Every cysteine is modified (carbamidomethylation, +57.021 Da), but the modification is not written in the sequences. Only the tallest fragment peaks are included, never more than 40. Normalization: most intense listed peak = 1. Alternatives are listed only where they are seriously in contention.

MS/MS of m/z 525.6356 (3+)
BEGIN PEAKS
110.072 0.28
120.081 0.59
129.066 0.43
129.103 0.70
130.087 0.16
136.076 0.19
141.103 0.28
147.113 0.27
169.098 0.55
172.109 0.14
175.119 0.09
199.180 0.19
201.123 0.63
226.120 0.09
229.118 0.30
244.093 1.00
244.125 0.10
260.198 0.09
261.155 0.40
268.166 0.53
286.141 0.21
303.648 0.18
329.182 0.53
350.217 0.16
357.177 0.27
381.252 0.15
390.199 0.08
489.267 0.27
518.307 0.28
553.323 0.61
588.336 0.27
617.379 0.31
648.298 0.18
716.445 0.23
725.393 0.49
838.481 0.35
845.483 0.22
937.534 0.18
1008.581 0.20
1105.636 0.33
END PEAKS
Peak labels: 147.113 y1, 261.155 y2, 390.199 y3, 489.267 y4, 588.336 y5, 725.393 y6, 838.481 y7, 1008.581 y9, 1105.636 y10, 553.323 y10++, 129.066 b2, 244.093 b3, 357.177 b4, 129.103 y1-H2O, 130.087 y1-NH3, 329.182 a4, 141.103 internal-PA-CO, 169.098 internal-PA, 201.123 internal-DI-CO, 229.118 internal-DI, 268.166 internal-PAV, 286.141 internal-GDI, 350.217 internal-VLH, 381.252 internal-IPAV, 518.307 internal-PAVLH, 617.379 internal-PAVLHV, 110.072 H immonium
Ranking:
1. AGDIIPAVLHVVENK (99%)
Modified residues: none | Calculated mass: 1573.8828 Da | Error: +1.4 ppm | Matched intensity: 80% | Protein: DNA ligase (ligA, Q8DT49) | Protein positions: 368-382 | Taxon: Streptococcus mutans | Precursor neutral mass: 1573.885 Da | Stretches of unproven order: A1-G2, A7-V8

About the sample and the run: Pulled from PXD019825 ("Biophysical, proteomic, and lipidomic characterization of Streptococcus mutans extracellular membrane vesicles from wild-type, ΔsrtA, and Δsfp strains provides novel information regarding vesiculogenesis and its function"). The sample under study is from Streptococcus mutans serotype C. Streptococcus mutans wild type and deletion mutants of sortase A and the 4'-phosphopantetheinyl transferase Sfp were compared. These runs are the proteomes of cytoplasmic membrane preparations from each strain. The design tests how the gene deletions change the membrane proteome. Recorded for this sample: material: cytoplasmic membrane; medium: Terleckyj defined medium; genotype: srtA deletion. Proteins were subjected to digestion with trypsin. Mass spectrometer used: Q Exactive HF.